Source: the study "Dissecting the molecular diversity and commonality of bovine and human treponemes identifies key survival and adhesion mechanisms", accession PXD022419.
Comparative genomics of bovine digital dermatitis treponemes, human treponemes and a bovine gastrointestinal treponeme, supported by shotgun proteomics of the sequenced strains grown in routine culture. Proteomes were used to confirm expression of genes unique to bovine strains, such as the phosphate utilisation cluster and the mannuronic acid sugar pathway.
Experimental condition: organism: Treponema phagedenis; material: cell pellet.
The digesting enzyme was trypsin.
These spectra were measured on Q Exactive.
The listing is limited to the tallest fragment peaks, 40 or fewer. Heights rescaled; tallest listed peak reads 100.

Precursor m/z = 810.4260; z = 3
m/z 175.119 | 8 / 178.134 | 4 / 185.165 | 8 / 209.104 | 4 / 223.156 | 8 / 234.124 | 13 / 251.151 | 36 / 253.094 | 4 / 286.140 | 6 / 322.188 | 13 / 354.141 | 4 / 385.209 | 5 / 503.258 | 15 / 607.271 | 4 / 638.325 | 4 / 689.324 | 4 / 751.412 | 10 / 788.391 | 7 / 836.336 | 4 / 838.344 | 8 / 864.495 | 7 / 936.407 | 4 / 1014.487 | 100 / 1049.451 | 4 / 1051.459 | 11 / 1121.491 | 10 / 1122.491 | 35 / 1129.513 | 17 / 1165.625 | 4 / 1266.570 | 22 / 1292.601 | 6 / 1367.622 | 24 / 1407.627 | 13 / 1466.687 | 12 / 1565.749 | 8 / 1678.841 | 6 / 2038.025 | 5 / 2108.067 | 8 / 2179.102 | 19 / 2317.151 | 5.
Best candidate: LHAAGSTIIVVTHDPEVADQAER, 90%
Mods: none; Chemical formula: C104H169N31O36; Precursor error: +8.9 ppm; Explained intensity: 72%; Cleavages seen: 14 of 22; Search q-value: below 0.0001; Precursor neutral mass: 2428.256 Da
Ions assigned: 175.119 -> y_1 | 503.258 -> y_4 | 689.324 -> y_6 | 788.391 -> y_7 | 1014.487 -> y_9 | 1129.513 -> y_10 | 1266.570 -> y_11 | 1367.622 -> y_12 | 1466.687 -> y_13 | 1565.749 -> y_14 | 1678.841 -> y_15 | 2108.067 -> y_20 | 2179.102 -> y_21 | 251.151 -> b_2 | 322.188 -> b_3 | 638.325 -> b_7 | 751.412 -> b_8 | 864.495 -> b_9 | 2038.025 -> b_20-NH3 | 223.156 -> a_2 | 209.104 -> internal-HA | 253.094 -> internal-HD | 286.140 -> internal-VAD | 354.141 -> internal-THD
Further peaks fit a co-eluting peptide: VIDGIANVNDETSDR, charge 2, m/z 809.39; its peaks: 385.209 -> b_4 | 607.271 -> y_5 | 836.336 -> y_7 | 1049.451 -> y_9